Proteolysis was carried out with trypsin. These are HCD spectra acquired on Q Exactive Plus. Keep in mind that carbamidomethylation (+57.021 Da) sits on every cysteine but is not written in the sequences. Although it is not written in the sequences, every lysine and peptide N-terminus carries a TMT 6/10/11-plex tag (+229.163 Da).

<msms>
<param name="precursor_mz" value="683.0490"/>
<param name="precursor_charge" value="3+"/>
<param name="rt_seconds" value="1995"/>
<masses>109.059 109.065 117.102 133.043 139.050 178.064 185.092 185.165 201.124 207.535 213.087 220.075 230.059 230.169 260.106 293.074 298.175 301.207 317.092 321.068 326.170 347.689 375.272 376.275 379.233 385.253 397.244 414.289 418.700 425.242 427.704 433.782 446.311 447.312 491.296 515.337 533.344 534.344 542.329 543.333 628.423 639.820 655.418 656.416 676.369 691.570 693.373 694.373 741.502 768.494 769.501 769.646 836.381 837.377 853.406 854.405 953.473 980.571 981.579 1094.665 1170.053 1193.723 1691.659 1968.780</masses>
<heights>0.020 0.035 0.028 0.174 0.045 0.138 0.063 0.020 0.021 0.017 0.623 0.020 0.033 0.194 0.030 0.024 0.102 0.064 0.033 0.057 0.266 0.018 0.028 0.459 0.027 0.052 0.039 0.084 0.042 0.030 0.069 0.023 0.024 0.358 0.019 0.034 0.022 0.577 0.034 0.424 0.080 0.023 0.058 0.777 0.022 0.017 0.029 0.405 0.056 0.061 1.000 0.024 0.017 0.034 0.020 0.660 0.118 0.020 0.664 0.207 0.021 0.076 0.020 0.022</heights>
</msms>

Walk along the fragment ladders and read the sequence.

The precursor is at m/z 683.0490, its charge is 3+, and its neutral mass is 2046.125 Da.

y ions, from the C-terminus, starting at water plus a proton (19.018):
y1 376.275: +357.257 = K(+229.16)
y2 447.312: +71.037 = A
y3 534.344: +87.032 = S
y4 694.373: +160.029 = C(+57.02)
y5 854.405: +160.032 = C(+57.02)
y6 953.473: +99.068 = V
Subtract the last y ion from the whole peptide (MH+): 1093.66 = an unread stretch

The b ions, taken from the N-terminus, build up from a proton (1.007):
b1 301.207: +300.200 = A with the terminal +229.16
b2 414.289: +113.082 = L/I
b3 543.333: +129.044 = E
b4 656.416: +113.083 = L/I
b5 769.501: +113.085 = L/I
b7 981.579: +212.078 = a gap that could be D + P
b8 1094.665: +113.086 = L/I
b9 1193.723: +99.058 = V

Putting the steps together: ALELL<gap 212.078>LVCCSAK. This is not a full sequence. L is written for L/I.

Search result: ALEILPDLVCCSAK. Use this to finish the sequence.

212.078: PD, 212.080 by calculation
Its calculated mass is 2046.126 Da, and the precursor gives 2046.125.

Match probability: 99%
Labelled peaks: {"Imm-C(cam)": 133.043, "internal PD-CO": 185.092, "internal PD": 213.087, "intact tag": 230.169, "internal VC": 260.106, "internal CC-CO": 293.074, "b1": 301.207, "internal CC": 321.068, "internal LPD": 326.170, "y4++": 347.689, "y1": 376.275, "b2": 414.289, "y5-H2O++": 418.700, "y5++": 427.704, "y2": 447.312, "a3": 515.337, "y3": 534.344, "b3": 543.333, "a4": 628.423, "y9++": 639.820, "b4": 656.416, "y4-H2O": 676.369, "y4": 694.373, "a5": 741.502, "b5": 769.501, "y5-NH3": 837.377, "y5": 854.405, "y6": 953.473, "b7": 981.579, "b8": 1094.665, "b9": 1193.723}